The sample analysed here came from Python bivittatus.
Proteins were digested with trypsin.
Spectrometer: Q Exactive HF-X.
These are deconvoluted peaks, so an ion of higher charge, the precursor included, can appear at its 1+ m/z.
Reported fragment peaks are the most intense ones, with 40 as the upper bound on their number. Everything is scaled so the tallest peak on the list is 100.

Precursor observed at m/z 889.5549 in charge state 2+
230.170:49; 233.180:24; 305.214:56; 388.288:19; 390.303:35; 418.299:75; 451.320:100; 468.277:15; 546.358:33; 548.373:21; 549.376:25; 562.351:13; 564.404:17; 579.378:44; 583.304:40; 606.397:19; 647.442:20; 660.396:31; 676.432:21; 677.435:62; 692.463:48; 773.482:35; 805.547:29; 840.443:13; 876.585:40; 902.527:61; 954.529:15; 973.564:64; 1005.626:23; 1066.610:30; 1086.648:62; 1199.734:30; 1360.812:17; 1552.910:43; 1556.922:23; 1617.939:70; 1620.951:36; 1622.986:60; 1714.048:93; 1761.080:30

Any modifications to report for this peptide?
Yes, namely a TMTpro tag on the N-terminus and a TMTpro tag on K10.

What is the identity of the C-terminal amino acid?
Residue: lysine (K).

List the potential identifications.
[TMTpro]-IQNLEALLQK[TMTpro] - very strong

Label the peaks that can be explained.
451.320: y1 +K[TMTpro] | 579.378: y2 +Q | 692.463: y3 +L | 805.547: y4 +L | 876.585: y5 +A | 1005.626: y6 +E | 1360.812: y9 +QNL | 418.299: b1 +[TMTpro]-I | 546.358: b2 +Q | 660.396: b3 +N | 773.482: b4 +L | 902.527: b5 +E | 973.564: b6 +A | 1086.648: b7 +L | 1199.734: b8 +L | 562.351: y2-NH3 | 390.303: a1 | 305.214: cleaved tag

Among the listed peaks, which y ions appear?
y1, y2, y3, y4, y5, y6 and y9.

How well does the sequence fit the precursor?
A theoretical m/z of 889.5552 puts the error at -0.3 ppm.

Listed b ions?
b1, b2, b3, b4, b5, b6, b7 and b8.

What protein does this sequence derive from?
Early endosome antigen 1 (EEA1, A0A9F5MV58), residues 588 to 597.